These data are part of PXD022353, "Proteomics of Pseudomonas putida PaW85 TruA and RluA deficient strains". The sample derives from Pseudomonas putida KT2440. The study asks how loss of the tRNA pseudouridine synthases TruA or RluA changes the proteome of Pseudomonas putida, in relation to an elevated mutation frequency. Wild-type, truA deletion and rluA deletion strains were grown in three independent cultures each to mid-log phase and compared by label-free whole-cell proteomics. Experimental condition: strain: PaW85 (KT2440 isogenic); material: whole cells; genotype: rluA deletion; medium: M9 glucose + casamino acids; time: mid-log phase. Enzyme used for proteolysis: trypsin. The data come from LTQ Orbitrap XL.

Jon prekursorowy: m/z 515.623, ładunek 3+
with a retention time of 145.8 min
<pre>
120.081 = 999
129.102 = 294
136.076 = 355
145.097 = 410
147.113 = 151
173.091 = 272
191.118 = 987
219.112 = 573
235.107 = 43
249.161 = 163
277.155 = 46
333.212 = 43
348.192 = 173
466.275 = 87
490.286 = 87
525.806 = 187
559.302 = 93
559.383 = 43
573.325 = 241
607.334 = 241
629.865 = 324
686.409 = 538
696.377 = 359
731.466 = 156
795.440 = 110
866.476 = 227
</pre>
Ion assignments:
147.113: y1
696.377: y7
795.440: y8
866.476: y9
490.286: y10^2
525.806: y11^2
607.334: y12^2
219.112: b2
129.102: y1-18
191.118: a2
235.107: internal-YA
249.161: internal-LY-28
277.155: internal-LY
348.192: internal-LYA
120.081: immonium F
136.076: immonium Y
ID: AFLYALAVHGQAGVK - 99%
Modifications: none; Chemical formula: C73H113N19O18; Intensity explained: 69%; Cleavages seen: 8 of 14; Protein match: L-lactate dehydrogenase (lldD, Q88DT3); Position in protein: 331-345; Species: Pseudomonas putida; Neutral mass: 1543.847 Da; Order not shown by the fragments: A1-F2, H9-V14